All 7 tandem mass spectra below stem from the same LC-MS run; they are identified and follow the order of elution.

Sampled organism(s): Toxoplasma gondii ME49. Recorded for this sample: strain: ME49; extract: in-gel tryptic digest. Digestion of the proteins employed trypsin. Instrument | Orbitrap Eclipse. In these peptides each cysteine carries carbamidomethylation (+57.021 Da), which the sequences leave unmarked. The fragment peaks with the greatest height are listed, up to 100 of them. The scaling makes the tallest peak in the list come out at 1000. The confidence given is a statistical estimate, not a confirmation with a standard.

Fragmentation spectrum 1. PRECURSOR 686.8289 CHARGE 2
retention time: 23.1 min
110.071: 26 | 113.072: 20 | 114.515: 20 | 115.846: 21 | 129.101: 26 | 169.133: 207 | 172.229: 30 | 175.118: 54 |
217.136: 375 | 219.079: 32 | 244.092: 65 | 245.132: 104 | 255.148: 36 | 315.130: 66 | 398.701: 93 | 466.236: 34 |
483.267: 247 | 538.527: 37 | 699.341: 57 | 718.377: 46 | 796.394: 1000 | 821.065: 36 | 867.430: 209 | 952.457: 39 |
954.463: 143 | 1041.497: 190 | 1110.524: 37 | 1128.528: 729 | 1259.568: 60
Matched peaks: 175.118 is y1 | 483.267 is y4 | 699.341 is y6 | 796.394 is y7 | 398.701 is y7^2 | 867.430 is y8 | 954.463 is y9 | 1041.497 is y10 | 1128.528 is y11 | 1259.568 is y12 | 245.132 is b2 | 255.148 is y2-17 | 466.236 is y4-17 | 1110.524 is y11-18 | 217.136 is a2 | 219.079 is int MS
Top candidate: IMSSSAPSEPNPR (99%)
Modifications: none; Chemical formula: C56H93N17O21S; Intensity explained: 84%; Bond coverage: 9 of 12; Precursor neutral mass: 1371.643 Da; Residues the ladder does not order: S8-E9, P10-P12

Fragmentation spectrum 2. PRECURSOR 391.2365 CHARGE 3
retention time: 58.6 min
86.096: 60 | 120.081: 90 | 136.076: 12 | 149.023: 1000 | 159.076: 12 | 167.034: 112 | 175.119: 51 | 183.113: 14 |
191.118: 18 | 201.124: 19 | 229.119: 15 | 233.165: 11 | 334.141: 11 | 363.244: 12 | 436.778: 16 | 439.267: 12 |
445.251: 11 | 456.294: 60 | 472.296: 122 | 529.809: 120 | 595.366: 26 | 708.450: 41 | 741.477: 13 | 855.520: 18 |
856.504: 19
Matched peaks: 175.119 is y1 | 456.294 is y4 | 363.244 is y6^2 | 436.778 is y7^2 | 472.296 is y8^2 | 529.809 is y9^2 | 229.119 is b2 | 439.267 is y4-17 | 595.366 is y5-17 | 708.450 is y6-17 | 855.520 is y7-17 | 201.124 is a2 | 334.141 is int DAF | 86.096 is immonium L/I | 120.081 is immonium F
Top candidate: LDAFLRPALR (99%)
Modifications: none; Chemical formula: C54H90N16O13; Intensity explained: 36%; Bond coverage: 6 of 9; Precursor neutral mass: 1170.688 Da; Residues the ladder does not order: L5-R6, P7-L9

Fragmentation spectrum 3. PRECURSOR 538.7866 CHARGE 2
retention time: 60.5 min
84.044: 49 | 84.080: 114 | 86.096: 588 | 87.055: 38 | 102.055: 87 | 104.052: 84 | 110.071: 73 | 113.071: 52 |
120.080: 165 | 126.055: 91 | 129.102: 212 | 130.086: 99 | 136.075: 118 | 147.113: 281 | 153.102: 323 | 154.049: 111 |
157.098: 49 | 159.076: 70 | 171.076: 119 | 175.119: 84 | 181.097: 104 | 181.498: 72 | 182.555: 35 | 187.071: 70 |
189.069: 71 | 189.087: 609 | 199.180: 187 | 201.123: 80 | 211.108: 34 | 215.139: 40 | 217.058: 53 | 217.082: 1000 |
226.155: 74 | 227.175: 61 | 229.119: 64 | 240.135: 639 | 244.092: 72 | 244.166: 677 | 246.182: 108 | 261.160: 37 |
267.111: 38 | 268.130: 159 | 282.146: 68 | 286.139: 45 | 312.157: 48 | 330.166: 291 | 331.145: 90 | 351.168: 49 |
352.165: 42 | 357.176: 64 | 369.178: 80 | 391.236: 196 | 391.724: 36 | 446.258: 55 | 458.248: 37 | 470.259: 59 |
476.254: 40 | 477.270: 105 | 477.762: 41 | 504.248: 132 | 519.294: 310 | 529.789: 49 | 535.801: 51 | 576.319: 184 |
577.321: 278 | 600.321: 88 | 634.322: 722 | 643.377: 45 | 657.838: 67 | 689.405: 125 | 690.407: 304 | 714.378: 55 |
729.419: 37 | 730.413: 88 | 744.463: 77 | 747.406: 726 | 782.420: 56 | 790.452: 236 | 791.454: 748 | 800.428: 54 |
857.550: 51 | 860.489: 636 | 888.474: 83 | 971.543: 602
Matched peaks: 147.113 is y1 | 244.166 is y2 | 391.236 is y3 | 519.294 is y5 | 634.322 is y6 | 747.406 is y7 | 860.489 is y8 | 217.082 is b2 | 330.166 is b3 | 129.102 is y1-18 | 130.086 is y1-17 | 226.155 is y2-18 | 312.157 is b3-18 | 189.087 is a2 | 199.180 is int LI-28 | 201.123 is int ID-28 | 227.175 is int LI | 229.119 is int ID | 244.092 is int DGA | 286.139 is int IDG | 357.176 is int IDGA | 84.044 is immonium E-18 | 84.080 is immonium K-17 | 86.096 is immonium L/I | 102.055 is immonium E | 120.080 is immonium F
Top candidate: SELIDGAFPK (99%)
Modifications: none; Chemical formula: C49H77N11O16; Intensity explained: 52%; Bond coverage: 7 of 9; Precursor neutral mass: 1075.559 Da; Residues the ladder does not order: S1-E2, G6-A7

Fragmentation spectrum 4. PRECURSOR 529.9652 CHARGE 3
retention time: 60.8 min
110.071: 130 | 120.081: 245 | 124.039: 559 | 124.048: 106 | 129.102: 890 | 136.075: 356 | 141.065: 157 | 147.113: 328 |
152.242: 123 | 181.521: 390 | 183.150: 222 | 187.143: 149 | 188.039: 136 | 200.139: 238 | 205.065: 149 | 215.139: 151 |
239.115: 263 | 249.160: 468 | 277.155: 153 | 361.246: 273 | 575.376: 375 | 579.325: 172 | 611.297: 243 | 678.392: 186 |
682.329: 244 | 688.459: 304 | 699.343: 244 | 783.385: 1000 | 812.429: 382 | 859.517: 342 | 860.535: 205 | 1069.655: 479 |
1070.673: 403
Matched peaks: 147.113 is y1 | 361.246 is y3 | 575.376 is y5 | 688.459 is y6 | 859.517 is y8 | 1069.655 is y10 | 205.065 is b2 | 129.102 is y1-18 | 141.065 is b2-64
Top candidate: GM(+15.99)DAKPIGNLTLTIK (99%)
Modifications: oxidation on M2; Chemical formula: C69H122N18O22S; Intensity explained: 33%; Bond coverage: 7 of 14; Precursor neutral mass: 1586.874 Da; Residues the ladder does not order: G1-M2, D3-K5, P6-I7, G8-N9, T11-L12, T13-I14

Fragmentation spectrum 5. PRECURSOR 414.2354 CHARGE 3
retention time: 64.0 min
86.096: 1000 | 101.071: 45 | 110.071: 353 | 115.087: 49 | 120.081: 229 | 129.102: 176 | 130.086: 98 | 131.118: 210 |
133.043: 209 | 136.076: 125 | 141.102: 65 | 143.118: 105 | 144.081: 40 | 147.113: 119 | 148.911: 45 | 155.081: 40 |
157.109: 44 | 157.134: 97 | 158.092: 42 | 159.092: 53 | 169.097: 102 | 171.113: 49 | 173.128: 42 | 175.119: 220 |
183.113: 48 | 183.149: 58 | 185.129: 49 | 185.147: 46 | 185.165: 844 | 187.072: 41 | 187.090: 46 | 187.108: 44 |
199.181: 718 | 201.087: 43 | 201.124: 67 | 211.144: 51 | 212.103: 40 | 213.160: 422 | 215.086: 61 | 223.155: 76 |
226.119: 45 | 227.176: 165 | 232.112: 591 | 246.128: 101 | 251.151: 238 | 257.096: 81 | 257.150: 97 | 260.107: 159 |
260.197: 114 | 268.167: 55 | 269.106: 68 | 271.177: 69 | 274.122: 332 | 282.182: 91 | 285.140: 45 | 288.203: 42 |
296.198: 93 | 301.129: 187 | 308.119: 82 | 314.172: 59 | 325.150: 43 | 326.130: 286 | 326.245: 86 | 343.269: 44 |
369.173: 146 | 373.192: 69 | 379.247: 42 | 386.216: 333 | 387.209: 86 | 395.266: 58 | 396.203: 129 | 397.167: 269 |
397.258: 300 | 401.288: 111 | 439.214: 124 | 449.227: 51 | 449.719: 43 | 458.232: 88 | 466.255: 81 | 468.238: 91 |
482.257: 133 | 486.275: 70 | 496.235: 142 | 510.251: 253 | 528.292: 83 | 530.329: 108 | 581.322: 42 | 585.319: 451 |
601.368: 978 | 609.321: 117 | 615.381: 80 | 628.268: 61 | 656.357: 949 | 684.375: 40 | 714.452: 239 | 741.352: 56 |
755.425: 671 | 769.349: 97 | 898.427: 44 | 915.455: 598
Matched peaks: 147.113 is y1 | 260.197 is y2 | 397.258 is y3 | 528.292 is y4 | 585.319 is y5 | 656.357 is y6 | 755.425 is y7 | 915.455 is y8 | 458.232 is y8^2 | 213.160 is b2 | 326.245 is b3 | 486.275 is b4 | 129.102 is y1-18 | 130.086 is y1-17 | 379.247 is y3-18 | 898.427 is y8-17 | 449.719 is y8-17^2 | 185.165 is a2 | 260.107 is int AGM | 326.130 is int GMH | 373.192 is int ICV | 387.209 is int LIC | 397.167 is int AGMH | 439.214 is int GMHL | 86.096 is immonium L/I | 110.071 is immonium H | 133.043 is immonium C(cam)
Top candidate: VLICVAGMHLK (99%)
Modifications: only the fixed ones; Chemical formula: C55H97N15O13S2; Intensity explained: 47%; Bond coverage: 9 of 10; Precursor neutral mass: 1239.684 Da; Residues the ladder does not order: V1-L2

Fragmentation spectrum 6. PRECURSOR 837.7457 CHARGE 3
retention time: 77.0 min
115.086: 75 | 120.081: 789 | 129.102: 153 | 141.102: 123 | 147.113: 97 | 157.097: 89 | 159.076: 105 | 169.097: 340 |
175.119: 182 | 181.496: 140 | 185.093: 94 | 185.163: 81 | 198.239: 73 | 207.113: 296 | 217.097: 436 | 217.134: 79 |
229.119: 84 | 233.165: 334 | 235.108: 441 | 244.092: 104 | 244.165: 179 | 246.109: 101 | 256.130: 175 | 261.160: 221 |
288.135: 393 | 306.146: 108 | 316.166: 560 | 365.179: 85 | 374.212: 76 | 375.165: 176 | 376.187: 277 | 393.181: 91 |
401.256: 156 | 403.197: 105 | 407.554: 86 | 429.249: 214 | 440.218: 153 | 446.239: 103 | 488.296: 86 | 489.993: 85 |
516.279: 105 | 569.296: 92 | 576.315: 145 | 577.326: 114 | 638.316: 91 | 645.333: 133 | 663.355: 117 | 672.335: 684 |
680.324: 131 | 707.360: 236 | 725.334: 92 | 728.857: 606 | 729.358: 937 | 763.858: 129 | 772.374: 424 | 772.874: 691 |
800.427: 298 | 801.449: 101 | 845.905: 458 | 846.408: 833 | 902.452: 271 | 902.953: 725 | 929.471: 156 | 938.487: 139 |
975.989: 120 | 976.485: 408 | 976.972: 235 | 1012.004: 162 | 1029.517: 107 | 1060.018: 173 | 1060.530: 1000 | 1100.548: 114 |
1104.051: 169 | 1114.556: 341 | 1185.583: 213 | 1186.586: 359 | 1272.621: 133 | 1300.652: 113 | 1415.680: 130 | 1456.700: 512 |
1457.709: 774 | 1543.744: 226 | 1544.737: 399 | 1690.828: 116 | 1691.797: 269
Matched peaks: 175.119 is y1 | 446.239 is y4 | 672.335 is y6 | 800.427 is y7 | 929.471 is y8 | 1114.556 is y10 | 1185.583 is y11 | 1272.621 is y12 | 680.324 is y13^2 | 1456.700 is y14 | 728.857 is y14^2 | 1543.744 is y15 | 772.374 is y15^2 | 1690.828 is y16 | 845.905 is y16^2 | 902.452 is y17^2 | 975.989 is y18^2 | 1060.018 is y20^2 | 235.108 is b2 | 306.146 is b3 | 393.181 is b4 | 763.858 is y15-17^2 | 217.097 is b2-18 | 288.135 is b3-18 | 375.165 is b4-18 | 207.113 is a2 | 246.109 is int SAS | 256.130 is int ASP | 316.166 is int PAF | 403.197 is int SPAF | 429.249 is int PAFL | 663.355 is int PAFLFS | 120.081 is immonium F | 729.358 is y14^2+i | 772.874 is y15^2+i | 846.408 is y16^2+i | 1457.709 is y14+i | 1544.737 is y15+i
Top candidate: FSASPAFLFSPSSAGQEKPEEAAR (99%)
Modifications: none; Chemical formula: C112H167N29O37; Intensity explained: 61%; Bond coverage: 17 of 23; Precursor neutral mass: 2510.215 Da; Residues the ladder does not order: F1-S2, P5-A6, G15-Q16, P19-E20, E21-A23

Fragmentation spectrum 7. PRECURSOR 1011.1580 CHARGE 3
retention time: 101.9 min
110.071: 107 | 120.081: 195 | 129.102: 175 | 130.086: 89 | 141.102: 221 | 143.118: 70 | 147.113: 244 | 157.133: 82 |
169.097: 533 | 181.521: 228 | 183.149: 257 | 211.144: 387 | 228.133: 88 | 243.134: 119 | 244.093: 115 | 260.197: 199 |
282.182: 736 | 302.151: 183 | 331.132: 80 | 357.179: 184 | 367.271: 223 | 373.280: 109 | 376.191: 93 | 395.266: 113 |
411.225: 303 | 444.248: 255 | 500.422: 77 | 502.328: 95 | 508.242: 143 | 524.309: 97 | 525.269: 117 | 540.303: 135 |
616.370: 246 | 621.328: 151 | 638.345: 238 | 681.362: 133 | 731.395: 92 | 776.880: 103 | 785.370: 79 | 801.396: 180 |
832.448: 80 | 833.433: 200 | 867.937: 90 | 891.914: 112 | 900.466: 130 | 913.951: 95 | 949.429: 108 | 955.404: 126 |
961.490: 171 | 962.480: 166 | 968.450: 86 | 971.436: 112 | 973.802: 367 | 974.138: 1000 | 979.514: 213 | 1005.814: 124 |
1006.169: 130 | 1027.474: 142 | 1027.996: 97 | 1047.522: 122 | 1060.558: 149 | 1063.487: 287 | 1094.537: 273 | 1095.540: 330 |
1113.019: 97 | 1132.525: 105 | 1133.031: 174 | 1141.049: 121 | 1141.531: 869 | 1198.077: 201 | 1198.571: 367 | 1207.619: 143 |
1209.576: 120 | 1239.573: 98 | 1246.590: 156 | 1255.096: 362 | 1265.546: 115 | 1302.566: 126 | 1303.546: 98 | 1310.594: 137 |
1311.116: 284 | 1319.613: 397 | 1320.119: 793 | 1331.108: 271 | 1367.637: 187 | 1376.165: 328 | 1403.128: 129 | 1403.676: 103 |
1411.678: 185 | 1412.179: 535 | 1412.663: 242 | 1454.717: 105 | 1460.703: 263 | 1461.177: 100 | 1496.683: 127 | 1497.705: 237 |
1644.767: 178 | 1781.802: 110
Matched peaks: 147.113 is y1 | 260.197 is y2 | 373.280 is y3 | 502.328 is y4 | 616.370 is y5 | 731.395 is y6 | 832.448 is y7 | 979.514 is y8 | 1094.537 is y9 | 1207.619 is y10 | 1367.637 is y11 | 1496.683 is y12 | 211.144 is b2 | 282.182 is b3 | 395.266 is b4 | 524.309 is b5 | 638.345 is b6 | 129.102 is y1-18 | 130.086 is y1-17 | 961.490 is y8-18 | 962.480 is y8-17 | 1132.525 is y19-17^2 | 1310.594 is y22-17^2 | 621.328 is b6-17 | 183.149 is a2 | 367.271 is a4 | 357.179 is int IEN | 411.225 is int PAIE | 525.269 is int PAIEN | 110.071 is immonium H | 120.081 is immonium F | 1095.540 is y9+i | 1133.031 is y19-17^2+i
Top candidate: IPAIENLGVTQDHFECIDFTDNELLK (99%)
Modifications: only the fixed ones; Chemical formula: C134H207N33O45S; Intensity explained: 33%; Bond coverage: 17 of 25; Precursor neutral mass: 3030.452 Da; Residues the ladder does not order: I1-P2, L7-F14